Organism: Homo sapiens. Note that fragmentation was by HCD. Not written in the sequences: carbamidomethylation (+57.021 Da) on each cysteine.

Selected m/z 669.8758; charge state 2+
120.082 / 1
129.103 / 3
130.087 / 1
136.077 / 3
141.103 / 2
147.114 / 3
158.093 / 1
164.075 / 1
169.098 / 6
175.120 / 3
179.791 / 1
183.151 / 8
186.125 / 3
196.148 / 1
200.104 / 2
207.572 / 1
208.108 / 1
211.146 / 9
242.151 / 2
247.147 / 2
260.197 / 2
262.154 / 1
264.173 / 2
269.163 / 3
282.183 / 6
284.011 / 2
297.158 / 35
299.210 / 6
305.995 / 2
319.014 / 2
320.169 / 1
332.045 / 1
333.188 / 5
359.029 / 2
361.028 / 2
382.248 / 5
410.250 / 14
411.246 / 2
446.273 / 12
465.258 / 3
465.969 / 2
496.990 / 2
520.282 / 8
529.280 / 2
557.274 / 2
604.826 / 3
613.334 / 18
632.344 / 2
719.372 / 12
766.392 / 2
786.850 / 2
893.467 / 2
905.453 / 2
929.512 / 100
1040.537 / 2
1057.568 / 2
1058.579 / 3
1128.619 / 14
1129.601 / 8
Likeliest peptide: IPAQPISADIASR
Confidence in the match: 99%
Competing matches: none close
PTMs: none | Molecular formula: C58H99N17O19 | Calculated monoisotopic mass: 1337.7303 Da | Mass error: +5.0 ppm | Backbone bonds with an ion: 10 of 12 | Source protein: Transferrin receptor protein 2 (TFR2, Q9UP52) | Location: 354-366 | Organism: Homo sapiens | Neutral mass: 1337.737 Da | Order not fixed by the main ion series: P5-I6, A8-D9
Assigned peaks: 141.103 is int PA-CO | 158.093 is y1-NH3+ | 169.098 is int PA | 175.120 is y1+ | 183.151 is a2+ | 200.104 is int AQ | 211.146 is b2+ | 262.154 is y2+ | 264.173 is b3-H2O+ | 282.183 is b3+ | 297.158 is int PAQ | 333.188 is y3+ | 382.248 is a4+ | 410.250 is b4+ | 446.273 is y4+ | 465.258 is y9++ | 520.282 is y10-H2O++ | 529.280 is y10++ | 604.826 is y12-NH3++ | 613.334 is y12++ | 632.344 is y6+ | 719.372 is y7+ | 893.467 is b9+ | 929.512 is y9+ | 1040.537 is y10-NH3+ | 1057.568 is y10+ | 1058.579 is y10+ isotope | 1128.619 is y11+